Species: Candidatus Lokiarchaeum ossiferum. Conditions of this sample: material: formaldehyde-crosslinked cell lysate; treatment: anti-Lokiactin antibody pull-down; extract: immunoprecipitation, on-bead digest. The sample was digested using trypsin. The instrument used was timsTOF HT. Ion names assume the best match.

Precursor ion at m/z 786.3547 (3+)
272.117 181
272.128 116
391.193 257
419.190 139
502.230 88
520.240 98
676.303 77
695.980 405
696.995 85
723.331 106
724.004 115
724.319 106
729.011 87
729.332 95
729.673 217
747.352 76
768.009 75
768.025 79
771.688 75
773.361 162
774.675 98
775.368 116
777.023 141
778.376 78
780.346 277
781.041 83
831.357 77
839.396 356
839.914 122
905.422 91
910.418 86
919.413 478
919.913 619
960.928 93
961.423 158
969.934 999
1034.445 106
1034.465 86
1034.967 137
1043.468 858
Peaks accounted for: [(773.361, "y6"), (910.418, "y7 +H"), (839.396, "y14^2"), (919.413, "y15^2 +C(cam)"), (969.934, "y16^2 +T"), (1043.468, "y17^2 +F"), (695.980, "y17^3"), (272.128, "b3 +GDV"), (419.190, "b4 +F"), (520.240, "b5 +T"), (724.319, "b13^2"), (960.928, "y16-18^2"), (961.423, "y16-17^2"), (1034.465, "y17-18^2"), (1034.967, "y17-17^2"), (502.230, "b5-18"), (780.346, "parent-18^3"), (919.913, "y15^2 iso1")]
Assignment: GDVFTC(cam)SVMHEALHN(-nh3)HYTQK - 0.25; else GDVFTC(cam)SVMHEALHNHYTQ(-nh3)K - 0.15; else another sequence or form - 0.60
The peaks do not settle the modification site.
Measured neutral mass: 2356.042 Da